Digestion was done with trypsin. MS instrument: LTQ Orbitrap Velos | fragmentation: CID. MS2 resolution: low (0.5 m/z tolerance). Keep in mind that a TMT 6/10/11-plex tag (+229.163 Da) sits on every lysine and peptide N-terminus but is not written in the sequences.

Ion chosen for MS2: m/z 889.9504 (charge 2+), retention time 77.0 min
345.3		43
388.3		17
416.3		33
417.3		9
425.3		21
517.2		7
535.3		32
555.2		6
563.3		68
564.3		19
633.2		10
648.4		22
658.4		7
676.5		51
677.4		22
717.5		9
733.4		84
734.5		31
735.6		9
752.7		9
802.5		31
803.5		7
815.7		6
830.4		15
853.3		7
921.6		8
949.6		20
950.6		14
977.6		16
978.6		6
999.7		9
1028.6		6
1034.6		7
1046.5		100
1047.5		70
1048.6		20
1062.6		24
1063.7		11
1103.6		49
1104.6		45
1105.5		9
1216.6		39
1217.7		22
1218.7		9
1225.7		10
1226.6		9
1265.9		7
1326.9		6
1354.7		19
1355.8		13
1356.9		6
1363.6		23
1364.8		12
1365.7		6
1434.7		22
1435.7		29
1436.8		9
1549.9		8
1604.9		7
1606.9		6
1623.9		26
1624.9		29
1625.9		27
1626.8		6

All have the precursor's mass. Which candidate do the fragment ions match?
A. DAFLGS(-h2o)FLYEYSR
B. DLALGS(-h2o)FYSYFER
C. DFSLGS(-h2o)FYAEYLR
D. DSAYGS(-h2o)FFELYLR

Answer: A
Totals of matched b and y ions: 20 for A, 4 for B, 4 for C and 5 for D.

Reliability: good
Peaks accounted for:
345.3  b1
388.3  a2
416.3  b2
417.3  b2 isotope
425.3  y3
535.3  a3
563.3  b3
564.3  b3 isotope
648.4  a4
658.4  b4-H2O
676.5  b4
677.4  b4 isotope
717.5  y5
733.4  b5
734.5  b5 isotope
802.5  b6
803.5  b6 isotope
830.4  y6
921.6  a7
949.6  b7
950.6  b7 isotope
977.6  y7
978.6  y7 isotope
1028.6  y8-H2O
1034.6  a8
1046.5  y8
1047.5  y8 isotope
1062.6  b8
1063.7  b8 isotope
1103.6  y9
1216.6  y10
1217.7  y10 isotope
1225.7  b9
1226.6  b9 isotope
1354.7  b10
1355.8  b10 isotope
1363.6  y11
1434.7  y12
1604.9  b12